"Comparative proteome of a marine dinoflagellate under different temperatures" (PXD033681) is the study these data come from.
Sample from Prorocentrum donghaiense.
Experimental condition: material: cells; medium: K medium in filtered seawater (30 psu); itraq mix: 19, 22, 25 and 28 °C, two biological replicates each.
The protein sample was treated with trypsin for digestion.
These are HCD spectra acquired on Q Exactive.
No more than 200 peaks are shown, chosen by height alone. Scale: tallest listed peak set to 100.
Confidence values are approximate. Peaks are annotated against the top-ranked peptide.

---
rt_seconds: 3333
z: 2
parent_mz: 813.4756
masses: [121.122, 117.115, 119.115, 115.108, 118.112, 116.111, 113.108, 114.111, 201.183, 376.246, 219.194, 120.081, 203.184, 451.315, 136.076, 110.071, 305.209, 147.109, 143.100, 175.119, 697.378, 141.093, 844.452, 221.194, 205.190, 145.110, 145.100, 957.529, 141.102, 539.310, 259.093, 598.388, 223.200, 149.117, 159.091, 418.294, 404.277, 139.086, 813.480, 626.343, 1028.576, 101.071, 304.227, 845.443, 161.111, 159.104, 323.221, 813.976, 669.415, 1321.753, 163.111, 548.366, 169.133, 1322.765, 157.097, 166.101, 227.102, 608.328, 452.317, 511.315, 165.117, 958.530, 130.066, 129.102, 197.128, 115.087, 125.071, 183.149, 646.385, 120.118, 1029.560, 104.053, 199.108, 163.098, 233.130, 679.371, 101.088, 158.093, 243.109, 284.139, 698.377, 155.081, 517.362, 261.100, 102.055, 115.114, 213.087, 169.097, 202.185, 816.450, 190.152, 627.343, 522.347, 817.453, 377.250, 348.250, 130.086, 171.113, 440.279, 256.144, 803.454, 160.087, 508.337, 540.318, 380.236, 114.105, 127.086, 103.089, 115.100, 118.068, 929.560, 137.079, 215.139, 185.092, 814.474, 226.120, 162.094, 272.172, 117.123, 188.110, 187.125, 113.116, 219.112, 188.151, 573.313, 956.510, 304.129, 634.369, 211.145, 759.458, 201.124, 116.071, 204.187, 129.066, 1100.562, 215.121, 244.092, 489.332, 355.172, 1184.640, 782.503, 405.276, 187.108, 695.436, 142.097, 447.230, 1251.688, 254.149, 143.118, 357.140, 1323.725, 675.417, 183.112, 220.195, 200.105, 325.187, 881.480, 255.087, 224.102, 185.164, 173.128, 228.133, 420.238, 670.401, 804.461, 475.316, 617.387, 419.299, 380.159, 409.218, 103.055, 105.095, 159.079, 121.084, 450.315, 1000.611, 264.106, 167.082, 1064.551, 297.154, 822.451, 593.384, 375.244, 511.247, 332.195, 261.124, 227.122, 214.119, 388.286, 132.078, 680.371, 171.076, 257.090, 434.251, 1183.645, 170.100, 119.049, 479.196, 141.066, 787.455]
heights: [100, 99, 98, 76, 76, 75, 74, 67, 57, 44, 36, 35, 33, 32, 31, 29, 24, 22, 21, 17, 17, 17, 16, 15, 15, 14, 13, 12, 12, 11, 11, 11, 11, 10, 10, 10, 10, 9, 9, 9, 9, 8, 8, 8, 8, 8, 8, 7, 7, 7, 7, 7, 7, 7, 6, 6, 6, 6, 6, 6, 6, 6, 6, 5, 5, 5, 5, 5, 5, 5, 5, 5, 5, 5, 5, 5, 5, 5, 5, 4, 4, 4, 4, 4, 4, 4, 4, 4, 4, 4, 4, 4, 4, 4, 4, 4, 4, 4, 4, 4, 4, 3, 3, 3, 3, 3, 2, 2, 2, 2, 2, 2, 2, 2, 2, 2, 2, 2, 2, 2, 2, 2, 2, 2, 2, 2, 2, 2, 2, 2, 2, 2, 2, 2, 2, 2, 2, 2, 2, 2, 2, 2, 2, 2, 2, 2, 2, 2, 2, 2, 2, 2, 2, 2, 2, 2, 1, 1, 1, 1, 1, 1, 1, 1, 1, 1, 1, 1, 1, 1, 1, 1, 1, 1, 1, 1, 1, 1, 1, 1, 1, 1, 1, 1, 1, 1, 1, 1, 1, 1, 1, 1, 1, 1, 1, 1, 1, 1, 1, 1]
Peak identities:
tag reporter 113.11
tag reporter 113.12
tag reporter 114.11
tag reporter 114.11
tag reporter 115.11
tag reporter 115.11
tag reporter 116.11
tag reporter 117.12
tag reporter 118.11
tag reporter 119.12
tag reporter 120.12
tag reporter 121.12
Y immonium 136.08
Y immonium iso1 137.08
cleaved tag 305.21
int. AFL 332.20
a1 348.25
b1 376.25
b1 iso1 377.25
y1 451.32
y1 iso1 452.32
a2 511.32
b2 539.31
b2 iso1 540.32
y2 598.39
b3-H2O 608.33
b3 626.34
b3 iso1 627.34
y3 669.42
b4-H2O 679.37
b4-H2O iso1 680.37
b4 697.38
b4 iso1 698.38
y4 782.50
p++ 813.48
p++ iso1 813.98
p++ iso2 814.47
a5 816.45
a5 iso1 817.45
b5 844.45
y5 929.56
b6 957.53
b6 iso1 958.53
y6 1000.61
b7 1028.58
Top hit: (itraq8)-AYSAFLAFK(itraq8)
Probability: 99%
Mods: an iTRAQ 8-plex tag on the N-terminus and an iTRAQ 8-plex tag on K9
Source protein: Peridinin-chlorophyll a-binding protein (PCP, A0A2U8YM09)
Location: 188-196
Precursor neutral mass: 1624.937 Da
Residues whose order the peaks leave open: none